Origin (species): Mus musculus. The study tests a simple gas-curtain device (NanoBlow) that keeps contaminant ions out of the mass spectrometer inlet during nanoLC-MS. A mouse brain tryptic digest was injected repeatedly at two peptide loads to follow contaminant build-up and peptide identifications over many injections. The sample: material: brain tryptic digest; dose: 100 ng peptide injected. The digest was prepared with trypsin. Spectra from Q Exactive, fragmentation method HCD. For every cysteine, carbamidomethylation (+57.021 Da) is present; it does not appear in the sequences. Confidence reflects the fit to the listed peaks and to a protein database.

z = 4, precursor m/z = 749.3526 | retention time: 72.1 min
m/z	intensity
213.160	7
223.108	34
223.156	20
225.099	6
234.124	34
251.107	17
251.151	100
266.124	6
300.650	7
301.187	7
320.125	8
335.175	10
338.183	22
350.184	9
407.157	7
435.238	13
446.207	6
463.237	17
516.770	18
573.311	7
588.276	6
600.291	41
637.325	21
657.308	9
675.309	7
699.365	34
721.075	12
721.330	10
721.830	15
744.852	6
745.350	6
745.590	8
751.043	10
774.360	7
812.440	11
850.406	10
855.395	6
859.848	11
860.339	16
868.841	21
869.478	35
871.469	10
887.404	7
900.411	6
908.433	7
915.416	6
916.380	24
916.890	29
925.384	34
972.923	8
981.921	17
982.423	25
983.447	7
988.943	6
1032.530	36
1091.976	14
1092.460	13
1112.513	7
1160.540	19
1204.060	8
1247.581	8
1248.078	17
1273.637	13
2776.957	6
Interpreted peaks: 335.175: y3; 463.237: y4; 600.291: y5; 300.650: y5^2; 699.365: y6; 350.184: y6^2; 812.440: y7; 869.478: y8; 435.238: y8^2; 1032.530: y9; 516.770: y9^2; 573.311: y10^2; 1160.540: y20^2; 1204.060: y21^2; 1247.581: y22^2; 915.416: y24^3; 721.075: y25^4; 251.151: b2; 338.183: b3; 588.276: b5; 675.309: b6; 868.841: b15^2; 925.384: b16^2; 981.921: b17^2; 1091.976: b19^2; 887.404: b23^3; 446.207: y4-17; 657.308: b6-18; 855.395: b8-18; 859.848: b15-18^2; 916.380: b16-18^2; 972.923: b17-18^2; 223.156: a2; 744.852: p-18^4; 213.160: internal LV; 225.099: internal HS; 266.124: internal HQ; 721.330: y25^4 M+1; 982.423: b17^2 M+1; 1248.078: y22^2 M+1
Matches:
1. LHSYSSPTFCDHCGSLLYGLVHQGMK, 0.99
Modified residues: only the fixed ones
Theoretical neutral mass: 2993.3623 Da
Precursor error: +6.4 ppm
Matched intensity: 69%
Bond coverage: 15 of 25
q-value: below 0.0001
From protein: Protein kinase C gamma type (Prkcg, P63318)
Measured neutral mass: 2993.381 Da
Order not fixed by the main ion series: P7-S15, G24-K26